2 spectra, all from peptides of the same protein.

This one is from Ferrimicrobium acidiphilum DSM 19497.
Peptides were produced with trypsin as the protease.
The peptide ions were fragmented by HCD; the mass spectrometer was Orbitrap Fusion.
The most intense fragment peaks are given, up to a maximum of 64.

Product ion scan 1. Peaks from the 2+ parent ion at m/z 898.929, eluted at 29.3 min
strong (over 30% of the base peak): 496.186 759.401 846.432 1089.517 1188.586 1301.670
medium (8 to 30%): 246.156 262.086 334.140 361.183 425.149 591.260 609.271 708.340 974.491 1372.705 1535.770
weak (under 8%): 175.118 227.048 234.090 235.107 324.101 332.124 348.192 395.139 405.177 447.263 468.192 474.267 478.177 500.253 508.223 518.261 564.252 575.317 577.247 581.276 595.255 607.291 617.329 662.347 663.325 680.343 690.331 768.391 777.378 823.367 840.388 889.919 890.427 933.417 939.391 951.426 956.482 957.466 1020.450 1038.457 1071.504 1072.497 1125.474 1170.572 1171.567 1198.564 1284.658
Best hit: TC[+57.0215]YAIVDQSPSTIDAR
Confidence in the match: 0.99
Fragment ions: 175.118 (y1), 234.090 (a2), 235.107 (internal-YA), 246.156 (y2), 262.086 (b2), 324.101 (internal-C[+57.0215]Y), 348.192 (internal-YAI), 361.183 (y3), 395.139 (internal-C[+57.0215]YA), 425.149 (b3), 447.263 (internal-YAIV), 468.192 (a4), 474.267 (y4), 478.177 (b4-H2O), 496.186 (b4), 508.223 (internal-C[+57.0215]YAI), 575.317 (y5), 581.276 (a5), 591.260 (b5-H2O), 609.271 (b5), 662.347 (y6), 680.343 (a6), 690.331 (b6-H2O), 708.340 (b6), 759.401 (y7), 768.391 (y14++), 823.367 (b7), 846.432 (y8), 889.919 (precursor-H2O++), 890.427 (precursor-H2O++ iso1), 933.417 (b8-H2O), 951.426 (b8), 956.482 (y9-H2O), 957.466 (y9-NH3), 974.491 (y9), 1020.450 (b9-H2O), 1038.457 (b9), 1071.504 (y10-H2O), 1072.497 (y10-NH3), 1089.517 (y10), 1170.572 (y11-H2O), 1171.567 (y11-NH3), 1188.586 (y11), 1301.670 (y12), 1372.705 (y13), 1535.770 (y14)

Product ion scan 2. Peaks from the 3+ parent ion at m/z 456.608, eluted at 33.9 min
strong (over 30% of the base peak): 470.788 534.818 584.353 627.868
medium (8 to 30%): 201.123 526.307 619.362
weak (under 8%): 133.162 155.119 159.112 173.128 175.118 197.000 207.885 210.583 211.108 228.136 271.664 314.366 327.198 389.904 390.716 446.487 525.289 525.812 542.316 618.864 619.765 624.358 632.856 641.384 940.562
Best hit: LSVQSLVVGPGRR
Confidence in the match: 0.99
Fragment ions: 173.128 (a2), 175.118 (y1), 201.123 (b2), 228.136 (internal-VQ), 271.664 (y5++), 389.904 (y11+++), 470.788 (y9++), 525.289 (y5-NH3), 525.812 (y10-H2O++), 526.307 (y10-NH3++), 534.818 (y10++), 542.316 (y5), 584.353 (y11++), 618.864 (y12-H2O++), 619.362 (y12-H2O++ iso1), 624.358 (y6-NH3), 627.868 (y12++), 641.384 (y6), 940.562 (y9)

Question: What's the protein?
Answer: Uncharacterized protein (FEAC_28420, A0A0D8FT56).

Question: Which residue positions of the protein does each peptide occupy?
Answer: TCYAIVDQSPSTIDAR (123-138), LSVQSLVVGPGRR (688-700).

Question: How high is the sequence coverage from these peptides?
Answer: Of 741 residues, they cover 29 (4%).